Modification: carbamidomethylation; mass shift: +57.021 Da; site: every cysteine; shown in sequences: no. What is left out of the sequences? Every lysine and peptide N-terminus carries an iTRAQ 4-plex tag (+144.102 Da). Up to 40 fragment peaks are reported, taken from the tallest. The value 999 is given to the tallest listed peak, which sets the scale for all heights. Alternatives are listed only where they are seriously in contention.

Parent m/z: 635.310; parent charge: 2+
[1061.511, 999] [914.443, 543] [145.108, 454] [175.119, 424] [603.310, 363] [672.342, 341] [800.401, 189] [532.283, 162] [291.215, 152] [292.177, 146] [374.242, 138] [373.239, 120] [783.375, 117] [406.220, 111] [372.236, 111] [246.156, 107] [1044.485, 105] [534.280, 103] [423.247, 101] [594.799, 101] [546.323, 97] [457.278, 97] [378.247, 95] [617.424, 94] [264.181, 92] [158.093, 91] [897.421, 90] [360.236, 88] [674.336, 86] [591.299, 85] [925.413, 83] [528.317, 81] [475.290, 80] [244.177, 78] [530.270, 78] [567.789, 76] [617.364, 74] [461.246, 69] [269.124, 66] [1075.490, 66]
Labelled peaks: [(145.108, "intact tag"), (158.093, "y1-NH3"), (175.119, "y1"), (246.156, "y2"), (264.181, "a1"), (292.177, "b1"), (406.220, "b2"), (461.246, "y4"), (532.283, "y5"), (534.280, "b3"), (591.299, "b4"), (603.310, "prec-CH4SO 2+"), (672.342, "y7-CH4SO"), (674.336, "b5-CH4SO"), (800.401, "y8-CH4SO"), (914.443, "y9-CH4SO")]
Best match: FNQGM(ox)ANTAR
Confidence in the match: 99%
Modifications: oxidation on M5
Elemental formula: C49[13C]3H84N17[15N]O17S
Theoretical neutral mass: 1268.6054 Da
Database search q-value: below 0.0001
Protein: Protein disulfide isomerase Creld2 (Creld2, Q9CYA0)
Location: 39-48
Taxon: Mus musculus
Precursor neutral mass: 1268.605 Da
Order not shown by the fragments: N7-T8

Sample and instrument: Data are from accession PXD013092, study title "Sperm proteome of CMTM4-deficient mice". Sample organism: Mus musculus. Conditions of this sample: material: sperm; itraq mix: Cmtm4 knockout and wild type. enzyme=trypsin. The mass spectrometer used for acquisition was Q Exactive.